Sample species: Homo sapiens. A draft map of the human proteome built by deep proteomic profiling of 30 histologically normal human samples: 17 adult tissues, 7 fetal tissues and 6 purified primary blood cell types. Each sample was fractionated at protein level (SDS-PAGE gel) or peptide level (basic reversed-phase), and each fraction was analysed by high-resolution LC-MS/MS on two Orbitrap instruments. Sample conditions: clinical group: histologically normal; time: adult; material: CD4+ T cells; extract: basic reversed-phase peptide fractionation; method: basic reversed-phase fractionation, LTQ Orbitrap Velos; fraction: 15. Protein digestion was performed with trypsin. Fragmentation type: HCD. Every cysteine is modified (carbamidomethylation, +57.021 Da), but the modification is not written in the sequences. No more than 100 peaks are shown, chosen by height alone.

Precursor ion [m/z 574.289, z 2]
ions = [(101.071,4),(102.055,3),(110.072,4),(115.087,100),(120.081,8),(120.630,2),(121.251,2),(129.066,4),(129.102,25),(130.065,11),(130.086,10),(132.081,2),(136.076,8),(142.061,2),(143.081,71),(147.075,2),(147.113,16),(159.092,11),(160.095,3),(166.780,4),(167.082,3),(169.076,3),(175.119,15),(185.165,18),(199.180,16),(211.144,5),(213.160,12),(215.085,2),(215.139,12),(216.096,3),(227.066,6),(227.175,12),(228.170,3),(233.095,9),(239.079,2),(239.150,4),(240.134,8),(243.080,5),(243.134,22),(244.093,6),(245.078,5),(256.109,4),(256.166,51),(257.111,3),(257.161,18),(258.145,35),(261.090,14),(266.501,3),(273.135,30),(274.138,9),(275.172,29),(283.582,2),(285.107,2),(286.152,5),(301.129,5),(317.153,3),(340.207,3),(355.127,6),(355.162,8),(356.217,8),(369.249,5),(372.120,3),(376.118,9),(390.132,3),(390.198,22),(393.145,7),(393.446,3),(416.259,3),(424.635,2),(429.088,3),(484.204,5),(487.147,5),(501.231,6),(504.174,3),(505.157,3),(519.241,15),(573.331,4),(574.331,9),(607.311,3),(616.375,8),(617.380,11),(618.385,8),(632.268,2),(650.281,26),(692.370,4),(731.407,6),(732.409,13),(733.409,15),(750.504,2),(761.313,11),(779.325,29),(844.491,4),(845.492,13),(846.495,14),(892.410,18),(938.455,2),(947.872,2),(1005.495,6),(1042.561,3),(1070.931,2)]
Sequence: (+43.01)-VLLEMEDQK - 0.99
Molecular formula: C48H82N12O18S; Organism: Homo sapiens; Measured neutral mass: 1146.563 Da
Peak labels:
115.087: a1
143.081: b1
256.166: b2
258.145: y2-NH3
275.172: y2
779.325: y6
650.281: y5
129.102: y1-H2O
243.134: int. LE
390.198: y3
257.161: y2-H2O
892.410: y7
199.180: int. LL-CO
147.113: y1
519.241: y4
261.090: int. EM
215.139: int. LE-CO
227.175: int. LL
761.313: y6-H2O
130.086: y1-NH3
233.095: int. EM-CO
376.118: int. MED
356.217: int. LLE
227.066: int. ED-H2O
244.093: int. DQ
1005.495: y8
501.231: y4-H2O
243.080: int. EM-H2O
369.249: b3
245.078: int. ED
101.071: Q immonium
390.132: int. EME
505.157: int. EMED
504.174: int. MEDQ
102.055: E immonium
372.120: int. EME-H2O
216.096: int. DQ-CO
228.170: a2
632.268: y5-H2O